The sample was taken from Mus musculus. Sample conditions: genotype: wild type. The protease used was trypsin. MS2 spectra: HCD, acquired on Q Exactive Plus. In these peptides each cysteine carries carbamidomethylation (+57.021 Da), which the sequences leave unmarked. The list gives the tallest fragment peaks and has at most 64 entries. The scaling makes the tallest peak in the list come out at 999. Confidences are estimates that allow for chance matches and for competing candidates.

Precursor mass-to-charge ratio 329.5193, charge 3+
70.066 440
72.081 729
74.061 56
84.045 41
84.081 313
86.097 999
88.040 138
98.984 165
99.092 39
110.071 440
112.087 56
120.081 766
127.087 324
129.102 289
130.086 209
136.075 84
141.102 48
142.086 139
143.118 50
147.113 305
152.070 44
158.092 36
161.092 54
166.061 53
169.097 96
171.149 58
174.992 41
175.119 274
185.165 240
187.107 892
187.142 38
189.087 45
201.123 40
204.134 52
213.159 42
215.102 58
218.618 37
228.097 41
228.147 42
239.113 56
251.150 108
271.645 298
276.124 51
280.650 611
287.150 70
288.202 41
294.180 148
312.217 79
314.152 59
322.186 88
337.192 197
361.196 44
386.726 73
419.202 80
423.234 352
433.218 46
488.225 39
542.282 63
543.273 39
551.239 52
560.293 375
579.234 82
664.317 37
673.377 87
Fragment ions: 72.08 [imm(V)] | 74.06 [imm(T)] | 86.10 [imm(L/I)] | 88.04 [a1] | 110.07 [imm(H)] | 112.09 [imm(R-NH3)] | 120.08 [imm(F)] | 158.09 [y1-NH3] | 175.12 [y1] | 185.17 [internal VL-CO] | 187.11 [a2] | 213.16 [internal VL] | 215.10 [b2] | 239.11 [internal HT] | 251.15 [internal LH] | 271.65 [y4-H2O^2] | 280.65 [y4^2] | 322.19 [y2] | 337.19 [y5^2] | 386.73 [y6^2] | 423.23 [y3] | 542.28 [y4-H2O] | 560.29 [y4] | 673.38 [y5]
Peptide matches:
- DVVLHTFR	99%
Modified residues: none; Elemental formula: C45H71N13O12; Calculated monoisotopic mass: 985.5345 Da; Error: +1.6 ppm; Share of listed intensity explained: 64%; Backbone bonds with an ion: 6 of 7; Species: Mus musculus; Neutral mass: 985.536 Da